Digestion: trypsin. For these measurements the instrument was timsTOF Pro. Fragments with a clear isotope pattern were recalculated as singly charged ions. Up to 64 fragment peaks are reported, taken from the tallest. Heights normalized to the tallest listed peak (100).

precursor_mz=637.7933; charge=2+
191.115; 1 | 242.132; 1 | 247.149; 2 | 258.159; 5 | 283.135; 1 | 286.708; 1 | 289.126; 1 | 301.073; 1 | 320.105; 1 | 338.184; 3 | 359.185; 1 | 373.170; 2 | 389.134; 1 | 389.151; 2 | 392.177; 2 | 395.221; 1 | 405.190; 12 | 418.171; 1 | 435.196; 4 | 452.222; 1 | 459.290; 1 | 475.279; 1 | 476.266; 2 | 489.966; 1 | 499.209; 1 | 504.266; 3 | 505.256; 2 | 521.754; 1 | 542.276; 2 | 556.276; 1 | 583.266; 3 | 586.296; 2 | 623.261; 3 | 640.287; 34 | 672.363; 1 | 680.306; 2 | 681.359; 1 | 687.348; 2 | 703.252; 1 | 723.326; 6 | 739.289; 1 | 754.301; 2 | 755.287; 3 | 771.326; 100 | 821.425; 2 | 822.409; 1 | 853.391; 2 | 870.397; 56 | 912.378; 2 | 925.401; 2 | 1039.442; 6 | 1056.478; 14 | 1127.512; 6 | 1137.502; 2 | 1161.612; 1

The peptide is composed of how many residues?
It contains 10 residues.

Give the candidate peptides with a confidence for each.
FAWVMGMNYR, 99%

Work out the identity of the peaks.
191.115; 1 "a2" | 242.132; 1 "?" | 247.149; 2 "?" | 258.159; 5 "?" | 283.135; 1 "?" | 286.708; 1 "?" | 289.126; 1 "?" | 301.073; 1 "?" | 320.105; 1 "?" | 338.184; 3 "y2" | 359.185; 1 "?" | 373.170; 2 "?" | 389.134; 1 "?" | 389.151; 2 "?" | 392.177; 2 "?" | 395.221; 1 "?" | 405.190; 12 "b3" | 418.171; 1 "?" | 435.196; 4 "y3-NH3" | 452.222; 1 "y3" | 459.290; 1 "?" | 475.279; 1 "?" | 476.266; 2 "a4" | 489.966; 1 "?" | 499.209; 1 "?" | 504.266; 3 "b4" | 505.256; 2 "?" | 521.754; 1 "?" | 542.276; 2 "?" | 556.276; 1 "?" | 583.266; 3 "y4" | 586.296; 2 "?" | 623.261; 3 "y5-NH3" | 640.287; 34 "y5" | 672.363; 1 "?" | 680.306; 2 "?" | 681.359; 1 "?" | 687.348; 2 "?" | 703.252; 1 "?" | 723.326; 6 "?" | 739.289; 1 "?" | 754.301; 2 "y6-NH3" | 755.287; 3 "?" | 771.326; 100 "y6" | 821.425; 2 "?" | 822.409; 1 "?" | 853.391; 2 "?" | 870.397; 56 "y7" | 912.378; 2 "?" | 925.401; 2 "?" | 1039.442; 6 "y8-NH3" | 1056.478; 14 "y8" | 1127.512; 6 "y9" | 1137.502; 2 "?" | 1161.612; 1 "?"

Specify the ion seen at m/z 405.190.
What appears at m/z 405.190 is b3, namely the first 3 residues (FAW), charge 1+.

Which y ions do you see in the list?
y2, y3, y4, y5, y6, y7, y8 and y9.

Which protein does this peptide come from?
Ciliary microtubule inner protein 2A (Cimip2a, Q9D4K5), residues 228 to 237.

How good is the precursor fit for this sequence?
Calculated m/z: 637.7941; error: -1.2 ppm.